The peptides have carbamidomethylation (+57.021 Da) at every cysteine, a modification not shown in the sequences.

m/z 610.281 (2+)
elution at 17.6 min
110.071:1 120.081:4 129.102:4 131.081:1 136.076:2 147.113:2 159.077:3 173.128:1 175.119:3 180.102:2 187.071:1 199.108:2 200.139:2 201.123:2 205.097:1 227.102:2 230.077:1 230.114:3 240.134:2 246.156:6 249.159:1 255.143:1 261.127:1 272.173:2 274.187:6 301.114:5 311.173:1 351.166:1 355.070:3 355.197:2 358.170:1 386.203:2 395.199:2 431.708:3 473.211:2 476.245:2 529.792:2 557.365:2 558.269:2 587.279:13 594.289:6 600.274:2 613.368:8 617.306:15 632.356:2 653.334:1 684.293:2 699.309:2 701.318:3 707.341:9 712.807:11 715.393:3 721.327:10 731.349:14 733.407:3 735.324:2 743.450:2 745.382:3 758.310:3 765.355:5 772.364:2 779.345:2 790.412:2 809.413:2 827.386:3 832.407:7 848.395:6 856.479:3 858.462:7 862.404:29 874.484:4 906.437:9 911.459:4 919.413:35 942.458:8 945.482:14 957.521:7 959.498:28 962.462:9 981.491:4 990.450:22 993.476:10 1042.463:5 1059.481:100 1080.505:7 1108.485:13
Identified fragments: 175.12 (y1), 274.19 (y2), 617.31 (y5), 731.35 (y6), 919.41 (y8), 990.45 (y9), 159.08 (b2), 230.11 (b3), 358.17 (b5), 131.08 (a2)
Best match: SAAAGMNPMDVR [99%]
Modified residues: none
Elemental formula: C48H82N16O17S2
Calculated monoisotopic mass: 1218.5485 Da
Explained intensity: 19%
From protein: Uncharacterized protein (PPAR00522_LOCUS16354, A0A7S0V829)
Measured neutral mass: 1218.547 Da

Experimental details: The sample was taken from Polytomella sp. SAG 198.80. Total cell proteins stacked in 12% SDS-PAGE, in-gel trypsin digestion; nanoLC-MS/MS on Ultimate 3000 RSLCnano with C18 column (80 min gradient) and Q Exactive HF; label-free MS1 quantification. Sample conditions: strain: SAG 198.80; material: cells; medium: HBP medium with butyrate (1 gC/L); time: exponential growth phase. Proteins were subjected to digestion with trypsin. Spectra from Q Exactive HF.